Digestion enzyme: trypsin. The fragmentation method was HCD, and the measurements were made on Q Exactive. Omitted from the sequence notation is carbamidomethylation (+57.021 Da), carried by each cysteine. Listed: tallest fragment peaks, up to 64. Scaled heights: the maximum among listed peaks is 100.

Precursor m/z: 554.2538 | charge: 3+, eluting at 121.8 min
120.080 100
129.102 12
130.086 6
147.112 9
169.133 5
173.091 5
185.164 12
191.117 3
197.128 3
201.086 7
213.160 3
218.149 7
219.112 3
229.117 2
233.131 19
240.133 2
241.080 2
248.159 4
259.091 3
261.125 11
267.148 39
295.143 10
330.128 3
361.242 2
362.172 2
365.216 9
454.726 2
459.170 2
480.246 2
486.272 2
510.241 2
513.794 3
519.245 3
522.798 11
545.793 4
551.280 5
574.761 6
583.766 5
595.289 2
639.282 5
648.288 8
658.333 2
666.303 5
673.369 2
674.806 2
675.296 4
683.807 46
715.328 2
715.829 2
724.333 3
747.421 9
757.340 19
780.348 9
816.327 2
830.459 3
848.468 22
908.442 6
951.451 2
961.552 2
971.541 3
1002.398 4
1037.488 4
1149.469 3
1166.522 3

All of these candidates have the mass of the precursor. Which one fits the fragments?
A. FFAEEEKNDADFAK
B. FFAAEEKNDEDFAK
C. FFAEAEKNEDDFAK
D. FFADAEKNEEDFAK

Candidate A, FFAEEEKNDADFAK.

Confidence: firm
Fragment matches: y1 (147.112); y2 (218.149); y3 (365.216); y4 (480.246); y5 (551.280); y6 (666.303); y7 (780.348); y8 (908.442); y8++ (454.726); y9 (1037.488); y9++ (519.245); y10 (1166.522); y10++ (583.766); y11++ (648.288); y12++ (683.807); y13++ (757.340); b2 (295.143); y1-H2O (129.102); y1-NH3 (130.086); y9-H2O++ (510.241); y10-H2O++ (574.761); y11-H2O++ (639.282); y12-H2O++ (674.806); y12-NH3++ (675.296); a2 (267.148); internal AE-CO (173.091); internal FA-CO (191.117); internal AE (201.086); internal FA (219.112); internal EE-H2O (241.080); internal EE (259.091); internal AEE (330.128); internal AEEE (459.170); immonium F (120.080)
Probably mixed in: M(+15.99)LTGTDLLTK (2+), giving y2 (248.159); b2 (261.125); y3 (361.242); b3 (362.172); y7 (747.421); y8 (848.468); y9 (961.552)